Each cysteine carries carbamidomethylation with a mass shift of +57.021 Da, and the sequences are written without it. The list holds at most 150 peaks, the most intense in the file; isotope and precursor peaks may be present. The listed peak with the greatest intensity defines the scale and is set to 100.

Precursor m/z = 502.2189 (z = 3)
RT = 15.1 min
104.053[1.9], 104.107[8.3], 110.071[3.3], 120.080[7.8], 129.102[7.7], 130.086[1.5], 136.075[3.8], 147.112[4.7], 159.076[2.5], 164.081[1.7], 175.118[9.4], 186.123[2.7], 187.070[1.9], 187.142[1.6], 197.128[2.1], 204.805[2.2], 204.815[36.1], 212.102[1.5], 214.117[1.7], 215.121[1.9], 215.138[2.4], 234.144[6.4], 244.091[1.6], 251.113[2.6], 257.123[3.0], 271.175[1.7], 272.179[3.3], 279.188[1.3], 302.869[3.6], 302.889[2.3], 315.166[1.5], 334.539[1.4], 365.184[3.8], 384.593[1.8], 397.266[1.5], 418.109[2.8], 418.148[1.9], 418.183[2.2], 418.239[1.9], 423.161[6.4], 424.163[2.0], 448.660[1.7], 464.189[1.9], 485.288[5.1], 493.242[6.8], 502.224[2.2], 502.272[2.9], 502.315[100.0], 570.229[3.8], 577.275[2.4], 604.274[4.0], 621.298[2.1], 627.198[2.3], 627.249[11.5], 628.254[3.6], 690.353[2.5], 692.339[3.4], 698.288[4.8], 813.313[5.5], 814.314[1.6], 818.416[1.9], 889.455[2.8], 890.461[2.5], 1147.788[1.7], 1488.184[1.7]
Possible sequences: {"[Delta:H(2)C(2)]-HSGDFGADAQGAMSK": "strong"}
Mods: an acetaldehyde adduct on the N-terminus; Theoretical neutral mass: 1503.6412 Da; Precursor error: -4.2 ppm; Matched intensity: 30%; Bond coverage: 12 of 14; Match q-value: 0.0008; Source protein: Myoglobin (Mb, P04247); Position in protein: 120-134; Species: Mus musculus; Observed mass: 1503.635 Da
Fragment annotation: b6 (627.249) | F immonium (120.080) | y1-H2O (129.102) | y5 (493.242) | y2 (234.144) | b4 (423.161) | b8 (813.313) | b7 (698.288) | y1 (147.112) | y6-NH3 (604.274) | y3 (365.184) | b5 (570.229) | b6 isotope (628.254) | y7 (692.339) | H immonium (110.071) | AQG internal (257.123) | b2 (251.113) | y6 (621.298) | b4 isotope (424.163) | M immonium (104.053) | b1 (164.081) | b8 isotope (814.314) | GAD internal (244.091) | y1-NH3 (130.086)

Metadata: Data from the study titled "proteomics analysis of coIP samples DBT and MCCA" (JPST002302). Taxon: Mus musculus. Experimental condition: genotype: wild type; treatment: anti-DBT antibody pull-down. The sample was digested using trypsin. Instrument used: Q Exactive. Fragmentation used: HCD.